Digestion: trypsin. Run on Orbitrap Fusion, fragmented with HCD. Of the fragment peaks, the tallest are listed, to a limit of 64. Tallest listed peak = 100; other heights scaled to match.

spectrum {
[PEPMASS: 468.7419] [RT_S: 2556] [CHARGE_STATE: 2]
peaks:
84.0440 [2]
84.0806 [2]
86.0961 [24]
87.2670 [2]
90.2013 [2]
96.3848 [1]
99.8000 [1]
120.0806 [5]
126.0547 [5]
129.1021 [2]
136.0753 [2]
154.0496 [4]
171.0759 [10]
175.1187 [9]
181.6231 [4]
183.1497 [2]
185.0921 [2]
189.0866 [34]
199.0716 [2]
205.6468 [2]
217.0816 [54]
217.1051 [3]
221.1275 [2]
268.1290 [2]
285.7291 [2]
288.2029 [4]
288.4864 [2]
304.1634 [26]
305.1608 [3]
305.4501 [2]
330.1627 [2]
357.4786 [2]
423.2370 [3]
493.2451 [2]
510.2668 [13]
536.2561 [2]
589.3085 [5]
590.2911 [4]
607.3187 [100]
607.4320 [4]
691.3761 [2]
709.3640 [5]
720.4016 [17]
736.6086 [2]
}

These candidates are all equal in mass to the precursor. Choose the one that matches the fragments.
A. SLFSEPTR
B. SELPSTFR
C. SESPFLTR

The answer is B. For the b and y ions, the match counts are 1 for A, 8 for B and 3 for C.

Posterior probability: 99%
Peak identities: 607.3187: y5, 217.0816: b2, 189.0866: a2, 304.1634: y5²⁺, 86.0961: imm L/I, 720.4016: y6, 510.2668: y4, 175.1187: y1, 589.3085: y5-H2O, 120.0806: imm F, 590.2911: y5-NH3, 305.1608: y2-NH3, 423.2370: y3, 330.1627: b3, 199.0716: b2-H2O, 185.0921: int PS, 84.0440: imm E-H2O, 493.2451: y4-NH3